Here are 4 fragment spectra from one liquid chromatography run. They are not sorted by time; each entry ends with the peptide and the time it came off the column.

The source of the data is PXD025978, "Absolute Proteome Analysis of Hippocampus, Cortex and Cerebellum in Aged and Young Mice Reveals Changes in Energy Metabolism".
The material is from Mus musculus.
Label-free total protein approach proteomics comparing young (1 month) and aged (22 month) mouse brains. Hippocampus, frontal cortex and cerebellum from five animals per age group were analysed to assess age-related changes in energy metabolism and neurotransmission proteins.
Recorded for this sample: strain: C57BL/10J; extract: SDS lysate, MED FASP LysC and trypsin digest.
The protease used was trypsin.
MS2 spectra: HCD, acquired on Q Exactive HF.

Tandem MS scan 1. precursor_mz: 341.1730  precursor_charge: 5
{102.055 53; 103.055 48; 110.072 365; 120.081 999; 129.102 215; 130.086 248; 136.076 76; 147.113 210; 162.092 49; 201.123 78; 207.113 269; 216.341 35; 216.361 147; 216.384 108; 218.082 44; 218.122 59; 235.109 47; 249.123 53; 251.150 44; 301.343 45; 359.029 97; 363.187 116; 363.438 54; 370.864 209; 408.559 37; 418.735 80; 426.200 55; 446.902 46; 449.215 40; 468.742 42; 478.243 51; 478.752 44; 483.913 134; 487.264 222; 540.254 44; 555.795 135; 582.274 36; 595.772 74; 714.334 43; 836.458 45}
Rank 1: SFEDIHHYREQIK (confident, 99%)
Assigned peaks: [(147.113, "y1"), (836.458, "y6"), (418.735, "y6++"), (487.264, "y7++"), (555.795, "y8++"), (370.864, "y8+++"), (408.559, "y9+++"), (446.902, "y10+++"), (235.109, "b2"), (129.102, "y1-H2O"), (130.086, "y1-NH3"), (478.752, "y7-NH3++"), (207.113, "a2"), (251.150, "IH internal"), (449.215, "YRE internal"), (102.055, "immonium E"), (110.072, "immonium H"), (120.081, "immonium F"), (136.076, "immonium Y")]
Elution time: 36.5 minutes

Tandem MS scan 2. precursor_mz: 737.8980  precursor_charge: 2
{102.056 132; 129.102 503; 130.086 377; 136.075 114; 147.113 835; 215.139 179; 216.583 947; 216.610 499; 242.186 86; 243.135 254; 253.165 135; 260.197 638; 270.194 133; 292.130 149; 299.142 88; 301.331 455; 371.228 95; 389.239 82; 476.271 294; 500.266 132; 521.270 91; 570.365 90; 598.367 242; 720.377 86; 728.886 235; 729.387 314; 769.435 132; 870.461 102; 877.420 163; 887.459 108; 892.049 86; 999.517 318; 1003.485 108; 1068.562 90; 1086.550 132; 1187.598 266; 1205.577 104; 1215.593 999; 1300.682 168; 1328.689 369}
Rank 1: IRSQIGNTESELK (confident, 99%)
Assigned peaks: [(147.113, "y1"), (260.197, "y2"), (389.239, "y3"), (476.271, "y4"), (877.420, "y8"), (270.194, "b2"), (598.367, "b5"), (769.435, "b7"), (999.517, "b9"), (500.266, "b9++"), (1086.550, "b10"), (1215.593, "b11"), (1328.689, "b12"), (129.102, "y1-H2O"), (130.086, "y1-NH3"), (242.186, "y2-H2O"), (371.228, "y3-H2O"), (1187.598, "y11-H2O"), (253.165, "b2-NH3"), (1300.682, "a12"), (728.886, "precursor-H2O++"), (729.387, "precursor-NH3++"), (215.139, "EL-CO internal"), (243.135, "EL internal"), (102.056, "immonium E")]
Elution time: 32.4 minutes

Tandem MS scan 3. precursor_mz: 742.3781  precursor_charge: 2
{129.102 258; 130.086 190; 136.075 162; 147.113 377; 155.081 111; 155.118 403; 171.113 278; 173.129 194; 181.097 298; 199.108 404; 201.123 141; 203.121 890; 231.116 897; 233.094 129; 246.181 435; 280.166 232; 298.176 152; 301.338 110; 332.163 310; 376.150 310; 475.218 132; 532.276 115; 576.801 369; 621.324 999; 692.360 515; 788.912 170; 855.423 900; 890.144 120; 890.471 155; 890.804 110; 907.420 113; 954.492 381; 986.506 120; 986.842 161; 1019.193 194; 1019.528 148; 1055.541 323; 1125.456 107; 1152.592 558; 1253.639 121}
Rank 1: VMTPTVYAPYDVK (confident, 99%)
Assigned peaks: [(147.113, "y1"), (246.181, "y2"), (621.324, "y5"), (692.360, "y6"), (855.423, "y7"), (954.492, "y8"), (1055.541, "y9"), (1152.592, "y10"), (576.801, "y10++"), (1253.639, "y11"), (231.116, "b2"), (332.163, "b3"), (129.102, "y1-H2O"), (130.086, "y1-NH3"), (203.121, "a2"), (171.113, "TP-CO internal"), (173.129, "TV-CO internal"), (181.097, "TP-H2O internal"), (199.108, "TP internal"), (201.123, "TV internal"), (233.094, "MT internal"), (280.166, "PTV-H2O internal"), (298.176, "PTV internal"), (376.150, "PYD internal"), (475.218, "PYDV internal"), (532.276, "PTVYA internal"), (136.075, "immonium Y")]
Elution time: 74.6 minutes

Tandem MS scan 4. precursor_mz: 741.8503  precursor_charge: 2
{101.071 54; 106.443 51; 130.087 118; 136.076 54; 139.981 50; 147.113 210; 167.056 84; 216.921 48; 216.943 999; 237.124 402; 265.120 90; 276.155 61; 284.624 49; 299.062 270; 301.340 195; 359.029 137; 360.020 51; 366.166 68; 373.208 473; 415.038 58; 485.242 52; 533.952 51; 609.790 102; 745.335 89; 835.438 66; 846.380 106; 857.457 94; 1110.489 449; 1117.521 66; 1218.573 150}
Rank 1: TYTMEGVRGDPEK (confident, 99%)
Assigned peaks: [(147.113, "y1"), (276.155, "y2"), (373.208, "y3"), (857.457, "y8"), (1117.521, "y10"), (1218.573, "y11"), (609.790, "y11++"), (265.120, "b2"), (366.166, "b3"), (1110.489, "b10"), (130.087, "y1-NH3"), (485.242, "y9-NH3++"), (237.124, "a2"), (136.076, "immonium Y")]
Elution time: 32.7 minutes